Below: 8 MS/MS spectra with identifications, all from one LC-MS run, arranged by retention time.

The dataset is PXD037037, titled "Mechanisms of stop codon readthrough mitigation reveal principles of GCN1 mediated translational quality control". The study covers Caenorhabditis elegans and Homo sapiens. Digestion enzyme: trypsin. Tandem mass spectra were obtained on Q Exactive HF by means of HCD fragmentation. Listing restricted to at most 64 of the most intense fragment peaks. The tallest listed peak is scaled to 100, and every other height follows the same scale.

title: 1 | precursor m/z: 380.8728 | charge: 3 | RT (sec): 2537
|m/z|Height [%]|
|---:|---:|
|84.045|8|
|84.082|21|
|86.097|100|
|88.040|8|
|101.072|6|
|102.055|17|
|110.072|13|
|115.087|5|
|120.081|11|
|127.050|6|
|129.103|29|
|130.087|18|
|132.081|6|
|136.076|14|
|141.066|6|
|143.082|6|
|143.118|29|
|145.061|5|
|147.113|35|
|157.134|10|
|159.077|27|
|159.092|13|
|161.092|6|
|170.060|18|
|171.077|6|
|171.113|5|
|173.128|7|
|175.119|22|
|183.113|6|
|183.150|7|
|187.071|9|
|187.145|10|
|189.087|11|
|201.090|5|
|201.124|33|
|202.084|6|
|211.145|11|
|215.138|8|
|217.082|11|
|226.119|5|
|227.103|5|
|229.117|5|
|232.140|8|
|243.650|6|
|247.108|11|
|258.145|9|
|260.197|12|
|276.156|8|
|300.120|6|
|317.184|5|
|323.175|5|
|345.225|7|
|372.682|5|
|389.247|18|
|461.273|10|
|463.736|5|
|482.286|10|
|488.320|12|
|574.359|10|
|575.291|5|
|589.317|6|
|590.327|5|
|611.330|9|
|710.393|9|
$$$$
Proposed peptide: ITSEVEHLGR (99%)
Precursor mass error: +2.7 ppm
From protein: Acyl-CoA dehydrogenase family member 11 (acdh-11, Q9XWZ2)
Residues: 79-88
Species: Caenorhabditis elegans
Observed mass: 1139.597 Da
Ion assignments: [(86.097, "imm L/I"), (175.119, "y1+"), (102.055, "imm E"), (110.072, "imm H"), (187.145, "a2+"), (482.286, "y4+"), (611.330, "y5+"), (710.393, "y6+"), (232.140, "y2+"), (84.045, "imm E-H2O"), (215.138, "b2+"), (345.225, "y3+"), (463.736, "y8++")]

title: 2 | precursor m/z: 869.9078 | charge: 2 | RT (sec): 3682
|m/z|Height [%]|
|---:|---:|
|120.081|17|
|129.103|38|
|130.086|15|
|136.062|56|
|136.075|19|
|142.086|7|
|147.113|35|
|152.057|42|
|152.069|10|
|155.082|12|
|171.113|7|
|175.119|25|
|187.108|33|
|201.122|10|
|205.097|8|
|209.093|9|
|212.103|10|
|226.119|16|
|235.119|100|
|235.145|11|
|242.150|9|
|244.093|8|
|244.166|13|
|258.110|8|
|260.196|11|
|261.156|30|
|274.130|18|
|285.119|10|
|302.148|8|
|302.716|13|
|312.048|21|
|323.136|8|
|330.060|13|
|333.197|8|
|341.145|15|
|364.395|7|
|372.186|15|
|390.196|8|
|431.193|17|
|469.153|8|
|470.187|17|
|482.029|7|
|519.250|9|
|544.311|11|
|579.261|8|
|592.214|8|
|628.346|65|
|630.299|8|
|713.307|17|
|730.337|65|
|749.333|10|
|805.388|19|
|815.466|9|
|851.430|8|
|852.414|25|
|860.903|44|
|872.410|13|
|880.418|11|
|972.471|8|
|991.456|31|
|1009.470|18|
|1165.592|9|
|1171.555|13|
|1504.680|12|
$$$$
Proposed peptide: HPGFEAQLEPNEENK (99%)
Precursor mass error: +3.0 ppm
From protein: Uncharacterized protein (CELE_Y43C5A.4, Q9XXF0)
Residues: 189-203
Species: Caenorhabditis elegans
Observed mass: 1737.801 Da
Ion assignments: [(235.119, "b2+"), (730.337, "y6+"), (860.903, "precursor-H2O++"), (129.103, "y1-H2O+"), (147.113, "y1+"), (991.456, "b9-H2O+"), (261.156, "y2+"), (274.130, "b3-H2O+"), (1009.470, "b9+"), (713.307, "y6-NH3+"), (431.193, "internal-PGFE"), (470.187, "internal-EPNE"), (120.081, "imm F"), (130.086, "y1-NH3+"), (372.186, "y3-H2O+"), (341.145, "internal-EPN"), (1171.555, "y10+"), (155.082, "internal-PG"), (1504.680, "y13+"), (880.418, "b8+"), (212.103, "internal-PN"), (749.333, "b7-H2O+"), (519.250, "y4+"), (242.150, "internal-QL"), (972.471, "y8+"), (323.136, "internal-EPN-H2O"), (244.093, "internal-NE"), (205.097, "internal-GF"), (302.148, "internal-PGF"), (390.196, "y3+")]

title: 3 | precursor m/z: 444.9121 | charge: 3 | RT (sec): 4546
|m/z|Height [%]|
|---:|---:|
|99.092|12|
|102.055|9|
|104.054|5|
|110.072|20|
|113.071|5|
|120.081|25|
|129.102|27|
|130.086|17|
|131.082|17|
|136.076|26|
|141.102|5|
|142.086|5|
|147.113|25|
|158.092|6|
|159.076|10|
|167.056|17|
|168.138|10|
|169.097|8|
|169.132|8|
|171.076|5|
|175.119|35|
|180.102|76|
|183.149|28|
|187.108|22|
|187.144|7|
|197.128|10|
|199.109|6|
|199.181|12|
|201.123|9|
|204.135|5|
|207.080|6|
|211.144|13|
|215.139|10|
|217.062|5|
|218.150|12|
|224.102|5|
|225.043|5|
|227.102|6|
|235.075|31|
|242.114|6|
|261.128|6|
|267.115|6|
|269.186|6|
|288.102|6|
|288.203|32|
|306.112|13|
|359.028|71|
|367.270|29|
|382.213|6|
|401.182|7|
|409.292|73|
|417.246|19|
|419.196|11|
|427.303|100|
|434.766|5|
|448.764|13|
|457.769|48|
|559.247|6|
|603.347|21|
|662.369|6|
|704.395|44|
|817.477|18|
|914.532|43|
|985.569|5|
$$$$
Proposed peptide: SLWEITVESLR (90%)
Precursor mass error: +4.5 ppm
From protein: Helicase POLQ-like (HELQ, Q8TDG4)
Residues: 794-804
Species: Homo sapiens
Observed mass: 1331.714 Da
Ion assignments: [(704.395, "y6+"), (175.119, "y1+"), (288.203, "y2+"), (603.347, "y5+"), (817.477, "y7+"), (201.123, "b2+"), (102.055, "imm E"), (158.092, "y1-NH3+")]

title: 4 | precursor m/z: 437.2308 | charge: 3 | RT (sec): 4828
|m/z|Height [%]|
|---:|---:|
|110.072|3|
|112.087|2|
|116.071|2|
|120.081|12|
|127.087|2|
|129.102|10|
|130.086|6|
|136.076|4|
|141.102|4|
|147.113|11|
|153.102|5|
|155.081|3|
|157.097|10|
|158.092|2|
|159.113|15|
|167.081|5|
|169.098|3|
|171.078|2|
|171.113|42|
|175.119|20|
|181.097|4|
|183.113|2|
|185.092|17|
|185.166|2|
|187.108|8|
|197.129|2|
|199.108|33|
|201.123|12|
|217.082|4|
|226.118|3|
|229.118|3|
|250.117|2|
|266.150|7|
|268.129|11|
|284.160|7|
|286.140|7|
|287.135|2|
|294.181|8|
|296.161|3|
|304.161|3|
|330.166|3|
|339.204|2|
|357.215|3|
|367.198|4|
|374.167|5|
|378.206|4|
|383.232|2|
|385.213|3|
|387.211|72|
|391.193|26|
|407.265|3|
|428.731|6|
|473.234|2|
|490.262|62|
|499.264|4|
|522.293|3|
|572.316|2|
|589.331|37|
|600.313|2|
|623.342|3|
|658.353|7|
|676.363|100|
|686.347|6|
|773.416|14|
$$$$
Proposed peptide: DLRNTSTDLFK (90%)
Precursor mass error: +2.4 ppm
From protein: Myosin-4 (unc-54, P02566)
Residues: 1482-1492
Species: Caenorhabditis elegans
Observed mass: 1308.671 Da
Ion assignments: [(120.081, "imm F"), (201.123, "a2+"), (147.113, "y1+"), (129.102, "y1-H2O+"), (294.181, "y2+"), (130.086, "y1-NH3+"), (499.264, "b4+"), (623.342, "y5+"), (522.293, "y4+"), (229.118, "b2+"), (407.265, "y3+"), (112.087, "imm R-NH3"), (600.313, "b5+"), (572.316, "a5+")]

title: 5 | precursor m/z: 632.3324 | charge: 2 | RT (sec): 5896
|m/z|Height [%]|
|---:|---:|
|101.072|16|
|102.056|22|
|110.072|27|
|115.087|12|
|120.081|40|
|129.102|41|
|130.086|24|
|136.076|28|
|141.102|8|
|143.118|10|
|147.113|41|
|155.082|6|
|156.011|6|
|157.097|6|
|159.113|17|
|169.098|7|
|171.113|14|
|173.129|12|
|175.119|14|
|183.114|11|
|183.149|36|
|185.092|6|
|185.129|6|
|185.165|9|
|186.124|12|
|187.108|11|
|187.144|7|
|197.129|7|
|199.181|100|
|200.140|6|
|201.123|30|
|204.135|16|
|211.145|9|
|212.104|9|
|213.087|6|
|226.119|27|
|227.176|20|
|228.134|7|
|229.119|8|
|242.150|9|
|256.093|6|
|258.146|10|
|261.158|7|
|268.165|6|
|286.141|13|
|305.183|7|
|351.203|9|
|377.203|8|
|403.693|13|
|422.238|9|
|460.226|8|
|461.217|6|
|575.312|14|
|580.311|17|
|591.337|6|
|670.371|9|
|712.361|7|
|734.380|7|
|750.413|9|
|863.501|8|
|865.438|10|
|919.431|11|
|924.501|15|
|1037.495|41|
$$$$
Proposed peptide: IIGDDGISAAGFK (98%)
Precursor mass error: -0.3 ppm
From protein: Expressed conserved protein (CELE_M01H9.3, H2L0G8)
Residues: 227-239
Species: Caenorhabditis elegans
Observed mass: 1262.650 Da
Ion assignments: [(199.181, "a2+"), (129.102, "y1-H2O+"), (1037.495, "y11+"), (147.113, "y1+"), (120.081, "imm F"), (130.086, "y1-NH3+"), (227.176, "b2+"), (580.311, "y6+"), (286.141, "internal-IGD"), (258.146, "internal-GIS"), (865.438, "y9+"), (422.238, "y4+"), (750.413, "y8+"), (351.203, "y3+")]

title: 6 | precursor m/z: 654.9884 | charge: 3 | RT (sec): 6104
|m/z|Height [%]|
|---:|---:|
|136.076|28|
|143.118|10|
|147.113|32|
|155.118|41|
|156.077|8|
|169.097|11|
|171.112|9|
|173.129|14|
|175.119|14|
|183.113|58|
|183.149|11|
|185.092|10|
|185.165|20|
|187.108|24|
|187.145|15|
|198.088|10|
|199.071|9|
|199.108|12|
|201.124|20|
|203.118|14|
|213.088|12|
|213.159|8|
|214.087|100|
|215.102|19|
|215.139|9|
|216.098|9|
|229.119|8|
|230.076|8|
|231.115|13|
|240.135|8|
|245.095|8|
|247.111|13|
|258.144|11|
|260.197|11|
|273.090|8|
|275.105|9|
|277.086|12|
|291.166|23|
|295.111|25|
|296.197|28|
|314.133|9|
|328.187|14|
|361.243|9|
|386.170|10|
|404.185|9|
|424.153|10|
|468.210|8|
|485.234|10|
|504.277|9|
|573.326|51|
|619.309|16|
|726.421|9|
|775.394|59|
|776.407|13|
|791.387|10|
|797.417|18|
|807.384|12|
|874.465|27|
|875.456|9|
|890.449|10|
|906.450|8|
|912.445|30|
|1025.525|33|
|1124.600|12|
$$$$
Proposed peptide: FM[+15.9949]ESLGSAVIDSHPDTLK (99%)
Precursor mass error: +1.5 ppm
From protein: Domain of unknown function WSN domain-containing protein (CELE_Y57G7A.6, O76623)
Residues: 117-134
Species: Caenorhabditis elegans
Observed mass: 1961.943 Da
Ion assignments: [(573.326, "y5+"), (1025.525, "y9+"), (147.113, "y1+"), (912.445, "y8+"), (295.111, "b2+"), (797.417, "y7+"), (328.187, "internal-VID"), (1124.600, "y10+"), (258.144, "internal-SLG"), (260.197, "y2+"), (424.153, "b3+"), (198.088, "internal-GSA-H2O"), (314.133, "internal-PDT"), (361.243, "y3+"), (216.098, "internal-GSA"), (240.135, "internal-SLG-H2O")]

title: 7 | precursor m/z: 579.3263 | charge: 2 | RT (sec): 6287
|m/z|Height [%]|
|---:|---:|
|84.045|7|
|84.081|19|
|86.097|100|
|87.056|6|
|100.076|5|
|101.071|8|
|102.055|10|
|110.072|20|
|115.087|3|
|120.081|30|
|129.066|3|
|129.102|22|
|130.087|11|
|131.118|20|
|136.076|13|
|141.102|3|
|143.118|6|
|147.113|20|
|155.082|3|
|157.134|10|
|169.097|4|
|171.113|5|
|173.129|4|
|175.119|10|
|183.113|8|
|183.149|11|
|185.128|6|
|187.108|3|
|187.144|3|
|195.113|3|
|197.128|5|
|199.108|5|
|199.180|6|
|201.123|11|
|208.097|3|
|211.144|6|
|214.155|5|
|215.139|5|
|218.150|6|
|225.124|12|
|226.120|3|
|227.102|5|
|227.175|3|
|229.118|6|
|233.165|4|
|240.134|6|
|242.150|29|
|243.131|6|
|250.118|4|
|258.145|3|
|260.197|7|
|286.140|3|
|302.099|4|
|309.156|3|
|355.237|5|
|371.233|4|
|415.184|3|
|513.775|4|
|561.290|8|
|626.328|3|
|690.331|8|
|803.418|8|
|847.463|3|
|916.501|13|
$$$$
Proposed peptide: LQLLEGDELK (99%)
Precursor mass error: +3.5 ppm
From protein: Large subunit GTPase 1 homolog (C53H9.2, O01826)
Residues: 487-496
Species: Caenorhabditis elegans
Observed mass: 1156.638 Da
Ion assignments: [(86.097, "imm L/I"), (242.150, "b2+"), (129.102, "y1-H2O+"), (147.113, "y1+"), (84.081, "imm K-NH3"), (916.501, "y8+"), (225.124, "b2-NH3+"), (130.087, "y1-NH3+"), (102.055, "imm E"), (561.290, "y5+"), (803.418, "y7+"), (690.331, "y6+"), (101.071, "imm Q"), (84.045, "imm E-H2O"), (260.197, "y2+"), (199.180, "internal-LL-CO"), (214.155, "a2+"), (355.237, "b3+"), (302.099, "internal-EGD"), (513.775, "y9-H2O++"), (371.233, "y3-H2O+"), (227.175, "internal-LL"), (415.184, "internal-LEGD")]

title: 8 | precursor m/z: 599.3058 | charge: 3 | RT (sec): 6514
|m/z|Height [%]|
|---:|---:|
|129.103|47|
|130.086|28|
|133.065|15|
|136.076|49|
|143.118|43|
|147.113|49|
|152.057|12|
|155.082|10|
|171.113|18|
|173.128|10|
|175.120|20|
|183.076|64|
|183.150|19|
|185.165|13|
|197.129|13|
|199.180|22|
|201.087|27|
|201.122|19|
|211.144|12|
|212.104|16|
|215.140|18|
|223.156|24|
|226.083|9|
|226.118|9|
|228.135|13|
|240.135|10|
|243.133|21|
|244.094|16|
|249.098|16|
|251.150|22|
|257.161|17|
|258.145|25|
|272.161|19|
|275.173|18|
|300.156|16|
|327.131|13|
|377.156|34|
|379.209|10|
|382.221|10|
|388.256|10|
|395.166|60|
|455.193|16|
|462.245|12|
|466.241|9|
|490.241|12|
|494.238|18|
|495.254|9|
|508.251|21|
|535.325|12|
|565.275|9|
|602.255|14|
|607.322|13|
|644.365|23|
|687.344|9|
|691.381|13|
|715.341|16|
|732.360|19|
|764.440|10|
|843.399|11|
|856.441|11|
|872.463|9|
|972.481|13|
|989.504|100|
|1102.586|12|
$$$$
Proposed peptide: [+42.0106]-SAVEQHIPNDQFLQK (99%)
Precursor mass error: +3.1 ppm
From protein: Signal recognition particle 14 kDa protein (F25G6.8, O16927)
Residues: 2-16
Species: Caenorhabditis elegans
Observed mass: 1794.896 Da
Ion assignments: [(989.504, "y8+"), (183.076, "b2-H2O+"), (395.166, "internal-EQH"), (147.113, "y1+"), (129.103, "y1-H2O+"), (377.156, "internal-EQH-H2O"), (130.086, "y1-NH3+"), (201.087, "b2+"), (258.145, "y2-NH3+"), (508.251, "internal-EQHI"), (272.161, "a3+"), (275.173, "y2+"), (494.238, "internal-VEQH"), (257.161, "y2-H2O+"), (300.156, "b3+"), (715.341, "internal-PNDQFL"), (602.255, "internal-PNDQF"), (327.131, "internal-PND"), (972.481, "y8-NH3+"), (1102.586, "y9+"), (462.245, "internal-HIPN"), (535.325, "y4+"), (388.256, "y3+"), (379.209, "internal-QHI"), (495.254, "y8++")]